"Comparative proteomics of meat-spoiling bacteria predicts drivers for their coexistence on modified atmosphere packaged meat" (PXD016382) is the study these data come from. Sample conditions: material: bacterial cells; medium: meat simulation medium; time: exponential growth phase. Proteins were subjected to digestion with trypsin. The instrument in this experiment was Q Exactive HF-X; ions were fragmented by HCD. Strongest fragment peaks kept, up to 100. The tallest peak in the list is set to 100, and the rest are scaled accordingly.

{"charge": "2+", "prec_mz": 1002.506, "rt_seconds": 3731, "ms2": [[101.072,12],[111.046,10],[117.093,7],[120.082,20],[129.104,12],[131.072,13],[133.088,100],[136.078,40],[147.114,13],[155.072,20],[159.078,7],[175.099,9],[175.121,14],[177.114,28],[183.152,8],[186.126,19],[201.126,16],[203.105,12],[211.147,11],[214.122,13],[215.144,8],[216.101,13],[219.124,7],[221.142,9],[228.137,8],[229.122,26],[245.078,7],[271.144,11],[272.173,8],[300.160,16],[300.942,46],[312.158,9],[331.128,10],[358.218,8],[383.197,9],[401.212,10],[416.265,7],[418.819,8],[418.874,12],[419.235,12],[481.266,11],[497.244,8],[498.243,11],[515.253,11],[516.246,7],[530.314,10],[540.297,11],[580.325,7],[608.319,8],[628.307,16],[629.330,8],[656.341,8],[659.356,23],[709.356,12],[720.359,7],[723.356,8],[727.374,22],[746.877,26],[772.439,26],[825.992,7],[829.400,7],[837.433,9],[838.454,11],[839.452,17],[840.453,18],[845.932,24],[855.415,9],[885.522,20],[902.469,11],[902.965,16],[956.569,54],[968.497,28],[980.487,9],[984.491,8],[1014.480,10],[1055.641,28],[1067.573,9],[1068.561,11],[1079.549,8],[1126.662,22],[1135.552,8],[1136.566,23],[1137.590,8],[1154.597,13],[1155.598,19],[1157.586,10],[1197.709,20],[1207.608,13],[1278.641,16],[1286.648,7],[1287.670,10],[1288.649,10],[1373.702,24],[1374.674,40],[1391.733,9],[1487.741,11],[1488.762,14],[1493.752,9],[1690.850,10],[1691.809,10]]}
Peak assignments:
101.07,imm(Q)
175.12,y1+
186.13,a2+
214.12,b2+
416.27,y3+
530.31,y4+
659.36,y5+
772.44,y6+
885.52,y7+
956.57,y8+
1055.64,y9+
1126.66,y10+
1197.71,y11+
ID: NVDDDTM(+15.99)AAVALIENLQR
ID confidence: 0.99
Theoretical neutral mass: 2002.9630 Da; Bond coverage: 11 of 17; Source protein: ParB/RepB/Spo0J family partition protein (KII88_02680, A0AB35FYL5); Residues: 117-134; Species: Leuconostoc gelidum; Residues whose order the peaks leave open: N1-V2, D3-M7, L16-Q17